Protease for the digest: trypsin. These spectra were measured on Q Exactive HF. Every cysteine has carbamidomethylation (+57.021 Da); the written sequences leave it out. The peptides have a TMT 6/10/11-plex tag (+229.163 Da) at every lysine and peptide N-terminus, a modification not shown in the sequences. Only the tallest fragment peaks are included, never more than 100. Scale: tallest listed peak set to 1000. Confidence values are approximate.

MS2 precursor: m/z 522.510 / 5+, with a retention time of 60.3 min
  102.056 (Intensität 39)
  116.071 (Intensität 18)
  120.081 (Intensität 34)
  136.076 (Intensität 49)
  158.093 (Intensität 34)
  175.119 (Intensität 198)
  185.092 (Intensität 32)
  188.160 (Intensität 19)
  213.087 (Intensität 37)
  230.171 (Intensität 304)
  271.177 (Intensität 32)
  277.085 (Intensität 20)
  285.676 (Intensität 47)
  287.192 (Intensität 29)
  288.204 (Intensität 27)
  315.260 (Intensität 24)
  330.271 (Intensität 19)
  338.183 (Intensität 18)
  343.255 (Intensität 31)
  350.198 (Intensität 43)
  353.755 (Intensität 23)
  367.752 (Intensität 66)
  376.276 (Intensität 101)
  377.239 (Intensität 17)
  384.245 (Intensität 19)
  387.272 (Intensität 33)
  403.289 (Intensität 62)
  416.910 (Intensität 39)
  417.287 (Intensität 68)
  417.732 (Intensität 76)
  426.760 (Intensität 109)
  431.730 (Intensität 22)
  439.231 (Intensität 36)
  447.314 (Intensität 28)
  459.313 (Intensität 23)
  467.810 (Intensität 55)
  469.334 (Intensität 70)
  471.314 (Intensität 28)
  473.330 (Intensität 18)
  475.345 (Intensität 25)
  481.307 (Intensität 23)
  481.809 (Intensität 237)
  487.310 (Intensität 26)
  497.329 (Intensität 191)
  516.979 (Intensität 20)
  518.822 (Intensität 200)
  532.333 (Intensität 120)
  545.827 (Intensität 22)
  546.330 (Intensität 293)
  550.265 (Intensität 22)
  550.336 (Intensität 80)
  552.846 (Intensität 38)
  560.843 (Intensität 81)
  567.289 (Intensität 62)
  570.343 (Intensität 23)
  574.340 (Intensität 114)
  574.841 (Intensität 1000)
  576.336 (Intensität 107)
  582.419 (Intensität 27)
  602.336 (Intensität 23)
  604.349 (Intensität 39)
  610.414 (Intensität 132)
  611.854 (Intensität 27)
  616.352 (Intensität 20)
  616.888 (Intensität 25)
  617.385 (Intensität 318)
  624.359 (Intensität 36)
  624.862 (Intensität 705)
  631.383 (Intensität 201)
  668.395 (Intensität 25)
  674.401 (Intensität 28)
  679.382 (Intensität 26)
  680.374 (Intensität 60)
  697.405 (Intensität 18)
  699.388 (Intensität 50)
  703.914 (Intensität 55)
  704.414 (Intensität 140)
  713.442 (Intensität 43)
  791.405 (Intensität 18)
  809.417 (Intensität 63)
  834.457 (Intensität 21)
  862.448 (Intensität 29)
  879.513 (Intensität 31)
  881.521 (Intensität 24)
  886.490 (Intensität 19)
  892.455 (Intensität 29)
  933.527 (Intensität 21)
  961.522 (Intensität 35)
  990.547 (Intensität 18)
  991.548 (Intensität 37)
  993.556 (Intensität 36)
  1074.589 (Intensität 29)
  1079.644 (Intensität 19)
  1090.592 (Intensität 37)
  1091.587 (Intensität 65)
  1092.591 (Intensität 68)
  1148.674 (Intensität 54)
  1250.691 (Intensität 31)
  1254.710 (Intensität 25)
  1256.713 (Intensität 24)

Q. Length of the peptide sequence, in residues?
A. Number of residues: 16.

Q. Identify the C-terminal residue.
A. That is arginine (R).

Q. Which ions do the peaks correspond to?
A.
* 175.119 = y1 +R
* 288.204 = y2 +L
* 387.272 = y3 +V
* 550.336 = y4 +Y
* 679.382 = y5 +E
* 518.822 = y6²⁺ +K
* 576.336 = y7²⁺ +D
* 624.862 = y8²⁺ +P
* 416.910 = y8³⁺
* 674.401 = y9²⁺ +V
* 377.239 = b1 +F
* 367.752 = b2²⁺ +K
* 417.287 = b3²⁺ +V
* 481.809 = b4²⁺ +E
* 546.330 = b5²⁺ +E
* 1148.674 = b6 +G
* 574.841 = b6²⁺
* 631.383 = b7²⁺ +I
* 158.093 = y1-NH3
* 271.177 = y2-NH3
* 616.352 = y8-NH3²⁺
* 185.092 = int PD-CO
* 213.087 = int PD
* 459.313 = int KE-CO
* 487.310 = int KE
* 570.343 = int PDK
* 602.336 = int DKE
* 699.388 = int PDKE
* 862.448 = int PDKEY
* 961.522 = int PDKEYV
* 102.056 = imm(E)
* 120.081 = imm(F)
* 136.076 = imm(Y)
* 230.171 = intact tag

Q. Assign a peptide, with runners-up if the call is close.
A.
#1 FKVEEGIVPDKEYVLR | 0.90
Probable co-eluting peptide: GPILM(ox)ELQTYR/3 at m/z 522.63, with y2 338.183, b2 384.245, y3 439.231, b3 497.329, y4 567.289, b4 610.414, y5 680.374, y6 809.417, b6 886.490